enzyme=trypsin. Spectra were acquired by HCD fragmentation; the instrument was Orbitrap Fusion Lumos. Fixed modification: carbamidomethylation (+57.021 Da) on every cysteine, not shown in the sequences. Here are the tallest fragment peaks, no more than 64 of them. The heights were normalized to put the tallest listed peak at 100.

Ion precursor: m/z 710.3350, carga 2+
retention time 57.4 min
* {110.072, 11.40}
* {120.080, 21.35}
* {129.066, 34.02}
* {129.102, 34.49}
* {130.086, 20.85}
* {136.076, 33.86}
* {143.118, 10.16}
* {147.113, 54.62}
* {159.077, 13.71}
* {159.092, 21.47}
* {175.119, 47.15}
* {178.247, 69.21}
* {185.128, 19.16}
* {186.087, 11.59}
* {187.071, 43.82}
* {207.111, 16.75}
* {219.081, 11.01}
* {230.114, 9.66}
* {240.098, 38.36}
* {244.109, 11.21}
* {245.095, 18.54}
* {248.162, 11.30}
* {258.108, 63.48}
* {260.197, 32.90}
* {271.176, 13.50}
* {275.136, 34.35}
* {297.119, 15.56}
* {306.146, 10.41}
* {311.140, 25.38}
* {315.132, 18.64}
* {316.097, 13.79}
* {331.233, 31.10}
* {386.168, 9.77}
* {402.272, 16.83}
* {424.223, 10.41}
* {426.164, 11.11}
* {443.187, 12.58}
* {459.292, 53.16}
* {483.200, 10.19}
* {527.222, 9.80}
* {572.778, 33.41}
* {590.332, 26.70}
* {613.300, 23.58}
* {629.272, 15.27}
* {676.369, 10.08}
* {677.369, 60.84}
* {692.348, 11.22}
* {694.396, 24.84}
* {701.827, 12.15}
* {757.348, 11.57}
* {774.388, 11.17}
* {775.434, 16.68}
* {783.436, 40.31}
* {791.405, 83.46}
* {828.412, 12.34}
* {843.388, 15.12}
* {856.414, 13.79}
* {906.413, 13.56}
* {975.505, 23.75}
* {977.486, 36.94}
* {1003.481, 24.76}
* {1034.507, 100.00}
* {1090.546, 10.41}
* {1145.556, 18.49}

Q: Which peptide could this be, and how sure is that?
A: AGEQGWNSMGAALK
Conf.: 0.90

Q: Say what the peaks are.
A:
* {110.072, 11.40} [?]
* {120.080, 21.35} [?]
* {129.066, 34.02} [b2]
* {129.102, 34.49} [y1-H2O]
* {130.086, 20.85} [y1-NH3]
* {136.076, 33.86} [?]
* {143.118, 10.16} [?]
* {147.113, 54.62} [y1]
* {159.077, 13.71} [internal-GE-CO]
* {159.092, 21.47} [immonium W]
* {175.119, 47.15} [?]
* {178.247, 69.21} [?]
* {185.128, 19.16} [internal-AL]
* {186.087, 11.59} [internal-QG]
* {187.071, 43.82} [internal-GE]
* {207.111, 16.75} [?]
* {219.081, 11.01} [internal-SM]
* {230.114, 9.66} [a3]
* {240.098, 38.36} [b3-H2O]
* {244.109, 11.21} [internal-GW]
* {245.095, 18.54} [?]
* {248.162, 11.30} [?]
* {258.108, 63.48} [b3]
* {260.197, 32.90} [y2]
* {271.176, 13.50} [?]
* {275.136, 34.35} [?]
* {297.119, 15.56} [internal-GEQ-H2O]
* {306.146, 10.41} [?]
* {311.140, 25.38} [?]
* {315.132, 18.64} [internal-GEQ]
* {316.097, 13.79} [?]
* {331.233, 31.10} [y3]
* {386.168, 9.77} [b4]
* {402.272, 16.83} [y4]
* {424.223, 10.41} [?]
* {426.164, 11.11} [b5-NH3]
* {443.187, 12.58} [b5]
* {459.292, 53.16} [y5]
* {483.200, 10.19} [?]
* {527.222, 9.80} [?]
* {572.778, 33.41} [y11-H2O^2+]
* {590.332, 26.70} [y6]
* {613.300, 23.58} [?]
* {629.272, 15.27} [b6]
* {676.369, 10.08} [?]
* {677.369, 60.84} [y7]
* {692.348, 11.22} [?]
* {694.396, 24.84} [?]
* {701.827, 12.15} [precursor-NH3^2+]
* {757.348, 11.57} [?]
* {774.388, 11.17} [y8-NH3]
* {775.434, 16.68} [?]
* {783.436, 40.31} [?]
* {791.405, 83.46} [y8]
* {828.412, 12.34} [?]
* {843.388, 15.12} [?]
* {856.414, 13.79} [?]
* {906.413, 13.56} [?]
* {975.505, 23.75} [?]
* {977.486, 36.94} [y9]
* {1003.481, 24.76} [?]
* {1034.507, 100.00} [y10]
* {1090.546, 10.41} [?]
* {1145.556, 18.49} [y11-NH3]

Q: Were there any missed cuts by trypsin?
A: No.

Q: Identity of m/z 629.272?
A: It is b6 at m/z 629.272: the first 6 residues (AGEQGW), charge 1+.

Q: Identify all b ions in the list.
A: b2, b3, b4, b5 and b6.